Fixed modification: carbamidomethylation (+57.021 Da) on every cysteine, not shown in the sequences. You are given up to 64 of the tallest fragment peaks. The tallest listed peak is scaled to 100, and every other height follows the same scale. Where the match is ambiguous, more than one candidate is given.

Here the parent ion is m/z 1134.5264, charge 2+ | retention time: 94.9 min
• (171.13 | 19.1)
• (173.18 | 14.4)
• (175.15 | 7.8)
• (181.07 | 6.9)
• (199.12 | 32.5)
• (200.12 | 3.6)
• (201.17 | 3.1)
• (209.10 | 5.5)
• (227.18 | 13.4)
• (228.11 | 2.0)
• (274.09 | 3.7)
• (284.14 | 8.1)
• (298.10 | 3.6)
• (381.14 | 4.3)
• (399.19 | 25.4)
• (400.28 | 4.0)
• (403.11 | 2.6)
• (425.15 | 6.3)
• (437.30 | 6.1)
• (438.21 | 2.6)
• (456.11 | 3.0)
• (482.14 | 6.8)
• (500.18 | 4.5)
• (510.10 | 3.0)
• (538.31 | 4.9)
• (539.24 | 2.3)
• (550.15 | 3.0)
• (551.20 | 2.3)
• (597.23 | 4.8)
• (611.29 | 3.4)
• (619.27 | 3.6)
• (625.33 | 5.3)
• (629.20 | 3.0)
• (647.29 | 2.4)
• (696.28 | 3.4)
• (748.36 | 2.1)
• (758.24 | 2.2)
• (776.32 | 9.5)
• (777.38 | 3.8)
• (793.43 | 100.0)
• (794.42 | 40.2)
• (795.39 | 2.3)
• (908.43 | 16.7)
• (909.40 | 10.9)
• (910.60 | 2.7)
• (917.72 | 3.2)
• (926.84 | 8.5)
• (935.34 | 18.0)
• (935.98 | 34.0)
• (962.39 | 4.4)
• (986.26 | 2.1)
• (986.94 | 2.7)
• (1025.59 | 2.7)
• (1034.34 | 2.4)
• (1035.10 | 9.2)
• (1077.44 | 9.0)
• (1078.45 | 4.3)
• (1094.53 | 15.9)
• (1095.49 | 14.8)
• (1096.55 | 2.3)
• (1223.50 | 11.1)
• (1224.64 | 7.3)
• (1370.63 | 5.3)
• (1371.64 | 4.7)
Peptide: SLPTPEGDTFEWDPASTYVR
Confidence in the match: 99%
Molecular formula: C102H146N24O35 | Precursor mass error: +0.0 ppm | Share of listed intensity explained: 59% | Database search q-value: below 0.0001 | Protein match: Aconitate hydratase A (acnA, A0QX20) | Residues: 666-685 | Observed mass: 2267.038 Da | Order not fixed by the main ion series: S1-L2, P5-T9, A15-S16
Marked peaks:
• (171.13 | 19.1) "?"
• (173.18 | 14.4) "a2"
• (175.15 | 7.8) "y1"
• (181.07 | 6.9) "?"
• (199.12 | 32.5) "?"
• (200.12 | 3.6) "?"
• (201.17 | 3.1) "b2"
• (209.10 | 5.5) "?"
• (227.18 | 13.4) "?"
• (228.11 | 2.0) "?"
• (274.09 | 3.7) "y2"
• (284.14 | 8.1) "?"
• (298.10 | 3.6) "b3"
• (381.14 | 4.3) "b4-H2O"
• (399.19 | 25.4) "b4"
• (400.28 | 4.0) "b4 13C"
• (403.11 | 2.6) "?"
• (425.15 | 6.3) "?"
• (437.30 | 6.1) "y3"
• (438.21 | 2.6) "?"
• (456.11 | 3.0) "?"
• (482.14 | 6.8) "?"
• (500.18 | 4.5) "?"
• (510.10 | 3.0) "?"
• (538.31 | 4.9) "y4"
• (539.24 | 2.3) "y4 13C"
• (550.15 | 3.0) "?"
• (551.20 | 2.3) "?"
• (597.23 | 4.8) "a6"
• (611.29 | 3.4) "?"
• (619.27 | 3.6) "?"
• (625.33 | 5.3) "?"
• (629.20 | 3.0) "?"
• (647.29 | 2.4) "?"
• (696.28 | 3.4) "y6"
• (748.36 | 2.1) "?"
• (758.24 | 2.2) "?"
• (776.32 | 9.5) "y7-NH3"
• (777.38 | 3.8) "y7-NH3 13C"
• (793.43 | 100.0) "y7"
• (794.42 | 40.2) "y7 13C"
• (795.39 | 2.3) "?"
• (908.43 | 16.7) "y8"
• (909.40 | 10.9) "y8 13C"
• (910.60 | 2.7) "?"
• (917.72 | 3.2) "?"
• (926.84 | 8.5) "?"
• (935.34 | 18.0) "y16 2+"
• (935.98 | 34.0) "?"
• (962.39 | 4.4) "?"
• (986.26 | 2.1) "?"
• (986.94 | 2.7) "?"
• (1025.59 | 2.7) "?"
• (1034.34 | 2.4) "?"
• (1035.10 | 9.2) "?"
• (1077.44 | 9.0) "y9-NH3"
• (1078.45 | 4.3) "y9-NH3 13C"
• (1094.53 | 15.9) "y9"
• (1095.49 | 14.8) "?"
• (1096.55 | 2.3) "?"
• (1223.50 | 11.1) "y10"
• (1224.64 | 7.3) "y10 13C"
• (1370.63 | 5.3) "y11"
• (1371.64 | 4.7) "y11 13C"

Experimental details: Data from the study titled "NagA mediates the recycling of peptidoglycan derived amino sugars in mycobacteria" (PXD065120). Sample source (organism): Mycolicibacterium smegmatis. Recorded for this sample: material: whole cells; medium: Middlebrook 7H9; time: mid-exponential phase (OD600 0.8); genotype: nagA deletion mutant. Digested with trypsin. The instrument in this experiment was Orbitrap Fusion. Expect fragment mass errors of up to 0.5 m/z.